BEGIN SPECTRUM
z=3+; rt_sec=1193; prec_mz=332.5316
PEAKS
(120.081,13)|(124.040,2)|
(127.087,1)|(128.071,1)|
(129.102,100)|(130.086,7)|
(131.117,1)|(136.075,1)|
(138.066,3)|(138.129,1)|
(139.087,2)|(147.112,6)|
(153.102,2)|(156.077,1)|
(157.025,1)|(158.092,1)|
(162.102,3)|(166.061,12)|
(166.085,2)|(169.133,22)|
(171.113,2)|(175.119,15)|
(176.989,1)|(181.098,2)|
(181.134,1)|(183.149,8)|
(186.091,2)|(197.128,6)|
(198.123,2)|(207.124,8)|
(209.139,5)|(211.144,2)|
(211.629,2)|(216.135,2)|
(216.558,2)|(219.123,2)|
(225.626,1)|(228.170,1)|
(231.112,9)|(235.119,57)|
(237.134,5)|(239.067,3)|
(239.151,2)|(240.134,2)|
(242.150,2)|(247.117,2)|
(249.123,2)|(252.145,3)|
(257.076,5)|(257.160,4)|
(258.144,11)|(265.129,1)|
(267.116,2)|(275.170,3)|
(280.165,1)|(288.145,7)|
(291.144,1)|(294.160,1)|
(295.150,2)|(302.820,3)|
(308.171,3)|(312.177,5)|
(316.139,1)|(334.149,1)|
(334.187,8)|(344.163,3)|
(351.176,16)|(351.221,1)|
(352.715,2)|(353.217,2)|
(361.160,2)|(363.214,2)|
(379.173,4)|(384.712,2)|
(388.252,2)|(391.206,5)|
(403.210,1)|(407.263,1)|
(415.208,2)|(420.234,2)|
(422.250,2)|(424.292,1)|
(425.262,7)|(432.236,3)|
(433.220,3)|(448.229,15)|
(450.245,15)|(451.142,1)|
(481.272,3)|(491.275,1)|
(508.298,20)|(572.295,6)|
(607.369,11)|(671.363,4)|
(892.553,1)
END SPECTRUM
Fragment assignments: 175.119 y1 +R, 312.177 y2 +H, 425.262 y3 +L, 572.295 y4 +M[Oxidation], 671.363 y5 +V, 384.712 y6(2+) +P, 228.170 b2 +KV, 424.292 b4 +PV, 158.092 y1-17, 295.150 y2-17, 508.298 y4-64, 607.369 y5-64, 352.715 y6-64(2+), 211.144 b2-17, 407.263 b4-17
Proposed sequence: KVPVM[Oxidation]LHR
Match confidence: highly likely
Molecular formula: C44H78N14O10S
Theoretical neutral mass: 994.5746 Da
Precursor mass error: -1.6 ppm
Bond coverage: 6 of 7
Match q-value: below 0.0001
Organism: Proteus mirabilis
Neutral mass: 994.573 Da

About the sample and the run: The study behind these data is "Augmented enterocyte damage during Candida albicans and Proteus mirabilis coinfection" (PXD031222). The study covers Candida albicans and Proteus mirabilis HI4320. The sample: strain: HI4320; medium: KBM cell culture medium; treatment: none (unconditioned medium); time: 5 h. Enzymatic digestion was performed using trypsin. Instrument used: Q Exactive HF.